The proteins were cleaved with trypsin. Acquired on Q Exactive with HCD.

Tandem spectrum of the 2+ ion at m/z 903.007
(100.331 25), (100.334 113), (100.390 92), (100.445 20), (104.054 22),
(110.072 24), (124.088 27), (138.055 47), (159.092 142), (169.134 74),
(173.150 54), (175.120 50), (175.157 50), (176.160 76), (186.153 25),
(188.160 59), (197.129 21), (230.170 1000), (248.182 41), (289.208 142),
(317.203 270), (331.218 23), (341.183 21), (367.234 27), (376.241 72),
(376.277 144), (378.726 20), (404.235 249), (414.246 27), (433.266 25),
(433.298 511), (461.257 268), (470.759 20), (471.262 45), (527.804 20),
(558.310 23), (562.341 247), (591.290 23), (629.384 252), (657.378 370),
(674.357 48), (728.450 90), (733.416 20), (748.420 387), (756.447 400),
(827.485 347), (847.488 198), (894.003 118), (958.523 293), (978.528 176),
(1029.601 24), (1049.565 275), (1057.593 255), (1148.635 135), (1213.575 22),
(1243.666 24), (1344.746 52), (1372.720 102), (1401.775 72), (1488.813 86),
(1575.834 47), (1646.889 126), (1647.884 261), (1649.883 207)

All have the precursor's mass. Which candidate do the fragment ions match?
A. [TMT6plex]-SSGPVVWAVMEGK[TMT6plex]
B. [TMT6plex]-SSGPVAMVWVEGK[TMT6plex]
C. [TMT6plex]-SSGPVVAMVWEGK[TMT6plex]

C, that is, [TMT6plex]-SSGPVVAMVWEGK[TMT6plex].

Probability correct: 0.99
Fragment assignments:
ion	m/z
imm M	104.054
imm W	159.092
internal PV-CO	169.134
internal PV	197.129
intact tag	230.170
a1+	289.208
b1+	317.203
internal SGPV	341.183
internal PVVA	367.234
a2+	376.241
y1+	376.277
b2+	404.235
a3+	433.266
y2+	433.298
b3+	461.257
b4+	558.310
y3+	562.341
a5+	629.384
b5+	657.378
a6+	728.450
y4+	748.420
b6+	756.447
b7+	827.485
y5+	847.488
prec-H2O++	894.003
b8+	958.523
y6+	978.528
a9+	1029.601
y7+	1049.565
b9+	1057.593
y8+	1148.635
b10+	1243.666
y10+	1344.746
b11+	1372.720
y11+	1401.775
y12+	1488.813